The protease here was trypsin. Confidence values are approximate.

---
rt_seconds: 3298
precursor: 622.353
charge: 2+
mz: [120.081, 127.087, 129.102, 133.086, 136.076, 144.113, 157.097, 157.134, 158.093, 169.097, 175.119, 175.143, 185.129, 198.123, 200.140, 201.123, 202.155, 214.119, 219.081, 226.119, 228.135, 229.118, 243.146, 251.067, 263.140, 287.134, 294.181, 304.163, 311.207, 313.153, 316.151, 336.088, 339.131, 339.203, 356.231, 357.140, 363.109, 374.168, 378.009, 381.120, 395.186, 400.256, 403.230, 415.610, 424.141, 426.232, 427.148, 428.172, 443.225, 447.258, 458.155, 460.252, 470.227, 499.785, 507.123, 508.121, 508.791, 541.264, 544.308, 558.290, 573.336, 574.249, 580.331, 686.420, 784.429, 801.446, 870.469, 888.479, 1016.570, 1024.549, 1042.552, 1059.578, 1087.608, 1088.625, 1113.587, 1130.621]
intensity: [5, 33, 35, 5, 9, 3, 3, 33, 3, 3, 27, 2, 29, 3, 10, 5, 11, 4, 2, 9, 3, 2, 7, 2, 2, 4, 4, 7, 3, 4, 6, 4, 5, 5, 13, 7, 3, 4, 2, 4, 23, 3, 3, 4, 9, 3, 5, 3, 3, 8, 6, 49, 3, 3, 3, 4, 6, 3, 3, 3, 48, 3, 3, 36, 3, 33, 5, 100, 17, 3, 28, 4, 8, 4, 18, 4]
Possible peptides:
  IAK[+43.0058]SDIIGVER - 55%
  [+43.0058]-IAKSDIIGVER - 35%
Localization is not certain.
From protein: Uncharacterized protein (PTSG_07380, F2UIJ0)
Position in protein: 592-602
Protein's organism: Salpingoeca rosetta
Marked peaks, taking the likeliest candidate:
ion	m/z
y8	888.479
y4	460.252
y5	573.336
y6	686.420
GV-CO internal	129.102
y7	801.446
a2	157.134
b2	185.129
y9-NH3	1042.552
y1	175.119
y10-NH3	1113.587
b3	356.231
AK[+43.0058] internal	243.146
y2	304.163
SDI internal	316.151
b3-NH3	339.203
DI-CO internal	201.123
y8-H2O	870.469
y9	1059.578
y10	1130.621
K[+43.0058]SD internal	374.168
y2-NH3	287.134
b5-NH3	541.264
y3	403.230
y7-NH3	784.429
GV internal	157.097
y4-NH3	443.225
b4-NH3	426.232
y1-NH3	158.093
b5	558.290
DI internal	229.118